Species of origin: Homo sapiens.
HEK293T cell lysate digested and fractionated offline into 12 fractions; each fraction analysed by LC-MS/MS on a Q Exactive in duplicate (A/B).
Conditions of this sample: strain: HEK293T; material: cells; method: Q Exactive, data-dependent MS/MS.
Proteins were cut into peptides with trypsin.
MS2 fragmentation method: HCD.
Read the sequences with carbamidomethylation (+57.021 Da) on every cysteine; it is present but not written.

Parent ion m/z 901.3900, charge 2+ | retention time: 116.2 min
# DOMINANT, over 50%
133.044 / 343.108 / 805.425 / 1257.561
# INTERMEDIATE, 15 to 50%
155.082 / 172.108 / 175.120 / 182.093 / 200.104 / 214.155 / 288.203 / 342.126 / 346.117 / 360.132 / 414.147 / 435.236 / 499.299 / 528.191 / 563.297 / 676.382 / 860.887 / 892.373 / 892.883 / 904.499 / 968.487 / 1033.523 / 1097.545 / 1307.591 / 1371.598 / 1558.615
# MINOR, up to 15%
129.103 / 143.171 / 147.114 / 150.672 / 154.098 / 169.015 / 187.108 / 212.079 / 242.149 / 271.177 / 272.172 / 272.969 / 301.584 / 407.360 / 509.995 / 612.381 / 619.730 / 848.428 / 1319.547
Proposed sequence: QACANCEYELQM[Oxidation]LR
Estimated probability: 99%
Molecular formula: C72H116N22O26S3
Calculated monoisotopic mass: 1800.7593 Da
Share of listed intensity explained: 74%
Bonds covered: 12 of 13
From protein: DNA methyltransferase 1-associated protein 1 (DMAP1, Q9NPF5)
Residues: 379-392
Species: Homo sapiens
Observed mass: 1800.765 Da
Order taken from the database: Q1-A2
Fragment ions: 175.120 -> y1, 288.203 -> y2, 435.236 -> y3, 563.297 -> y4, 676.382 -> y5, 805.425 -> y6, 968.487 -> y7, 1097.545 -> y8, 1257.561 -> y9, 1371.598 -> y10, 200.104 -> b2, 360.132 -> b3, 271.177 -> y2-NH3, 499.299 -> y4-CH4SO, 612.381 -> y5-CH4SO, 182.093 -> b2-H2O, 342.126 -> b3-H2O, 343.108 -> b3-NH3, 414.147 -> b4-NH3, 528.191 -> b5-NH3, 172.108 -> a2, 892.373 -> p-H2O 2+, 892.883 -> p-NH3 2+, 214.155 -> internal LQ-CO, 242.149 -> internal LQ, 346.117 -> internal CAN, 133.044 -> immonium C(cam)